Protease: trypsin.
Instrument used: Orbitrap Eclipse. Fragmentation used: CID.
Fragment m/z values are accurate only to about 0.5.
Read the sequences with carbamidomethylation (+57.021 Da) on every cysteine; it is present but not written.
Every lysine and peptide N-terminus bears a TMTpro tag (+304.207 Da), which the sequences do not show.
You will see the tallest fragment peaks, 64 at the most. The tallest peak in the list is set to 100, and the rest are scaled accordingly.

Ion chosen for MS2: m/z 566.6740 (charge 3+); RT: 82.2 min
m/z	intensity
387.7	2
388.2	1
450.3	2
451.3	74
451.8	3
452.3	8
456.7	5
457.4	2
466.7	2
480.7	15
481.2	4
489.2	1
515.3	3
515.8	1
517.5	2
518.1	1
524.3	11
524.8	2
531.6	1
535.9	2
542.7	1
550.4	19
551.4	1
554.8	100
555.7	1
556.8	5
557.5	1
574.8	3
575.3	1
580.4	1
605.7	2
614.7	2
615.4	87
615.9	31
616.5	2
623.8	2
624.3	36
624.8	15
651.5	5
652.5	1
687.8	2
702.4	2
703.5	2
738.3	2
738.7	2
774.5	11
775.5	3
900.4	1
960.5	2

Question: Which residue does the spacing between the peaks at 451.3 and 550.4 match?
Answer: Spacing 99.1 -> valine (V), residue mass 99.1.

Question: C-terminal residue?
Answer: K (lysine).

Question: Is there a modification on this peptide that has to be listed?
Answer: No, nothing to report.

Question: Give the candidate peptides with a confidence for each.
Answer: AVIDAWSTVK [99%]

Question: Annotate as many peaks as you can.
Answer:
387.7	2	b5++
388.2	1	?
450.3	2	?
451.3	74	y1
451.8	3	?
452.3	8	?
456.7	5	?
457.4	2	?
466.7	2	?
480.7	15	b6++
481.2	4	?
489.2	1	?
515.3	3	b7-H2O++
515.8	1	?
517.5	2	?
518.1	1	?
524.3	11	b7++
524.8	2	?
531.6	1	?
535.9	2	?
542.7	1	?
550.4	19	y2
551.4	1	y2 iso1
554.8	100	?
555.7	1	?
556.8	5	?
557.5	1	?
574.8	3	b8++
575.3	1	?
580.4	1	?
605.7	2	?
614.7	2	?
615.4	87	b9-H2O++
615.9	31	?
616.5	2	?
623.8	2	?
624.3	36	b9++
624.8	15	?
651.5	5	y3
652.5	1	y3 iso1
687.8	2	?
702.4	2	?
703.5	2	?
738.3	2	?
738.7	2	?
774.5	11	b5
775.5	3	b5 iso1
900.4	1	?
960.5	2	?

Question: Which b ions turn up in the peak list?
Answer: b5, b6, b7, b8 and b9.

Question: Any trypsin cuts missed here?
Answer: The peptide contains none.

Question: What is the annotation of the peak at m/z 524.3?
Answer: The annotation at m/z 524.3 is b7++, which stands for the first 7 residues (AVIDAWS), charge 2+.

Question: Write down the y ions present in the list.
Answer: y1, y2 and y3.